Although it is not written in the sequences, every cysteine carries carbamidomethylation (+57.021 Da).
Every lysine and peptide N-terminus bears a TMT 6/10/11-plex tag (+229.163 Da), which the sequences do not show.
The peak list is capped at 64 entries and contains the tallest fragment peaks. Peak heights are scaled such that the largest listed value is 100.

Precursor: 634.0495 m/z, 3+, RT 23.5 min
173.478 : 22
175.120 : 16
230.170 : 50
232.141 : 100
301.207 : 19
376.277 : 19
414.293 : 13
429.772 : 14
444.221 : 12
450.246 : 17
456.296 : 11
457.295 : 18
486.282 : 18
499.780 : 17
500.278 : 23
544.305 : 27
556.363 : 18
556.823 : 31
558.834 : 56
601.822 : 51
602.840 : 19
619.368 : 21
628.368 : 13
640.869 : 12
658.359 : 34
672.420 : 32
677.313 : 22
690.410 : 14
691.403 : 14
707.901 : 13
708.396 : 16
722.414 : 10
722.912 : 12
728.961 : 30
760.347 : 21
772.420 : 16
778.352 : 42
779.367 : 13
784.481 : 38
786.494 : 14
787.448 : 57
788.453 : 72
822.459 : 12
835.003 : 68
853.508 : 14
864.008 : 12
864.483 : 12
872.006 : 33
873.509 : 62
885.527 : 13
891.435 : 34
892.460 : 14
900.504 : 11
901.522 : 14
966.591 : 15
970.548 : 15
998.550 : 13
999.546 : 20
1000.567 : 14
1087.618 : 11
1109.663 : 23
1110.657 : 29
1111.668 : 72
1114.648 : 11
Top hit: NLVIDTTKLPN(deam)GR
Estimated confidence: confident, 99%
Also possible: none
Monoisotopic mass: 1899.1195 Da; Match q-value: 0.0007; Source protein: Uncharacterized protein (CHLRE_12g554350v5, A0A2K3D5W8); Taxon: Chlamydomonas reinhardtii; Observed mass: 1899.127 Da
Assigned peaks:
y1	175.120
y2	232.141
y4	444.221
y8(2+)	558.834
b2	457.295
b3	556.363
b5	784.481
b6	885.527
b8(2+)	672.420
b9(2+)	728.961
b11(2+)	835.003
precursor-NH3(3+)	628.368
cleaved tag	230.170

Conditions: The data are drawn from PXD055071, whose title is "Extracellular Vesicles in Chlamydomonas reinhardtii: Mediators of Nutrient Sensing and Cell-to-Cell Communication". Sample organism: Chlamydomonas reinhardtii. Digested with trypsin. Setup: Orbitrap Fusion, HCD.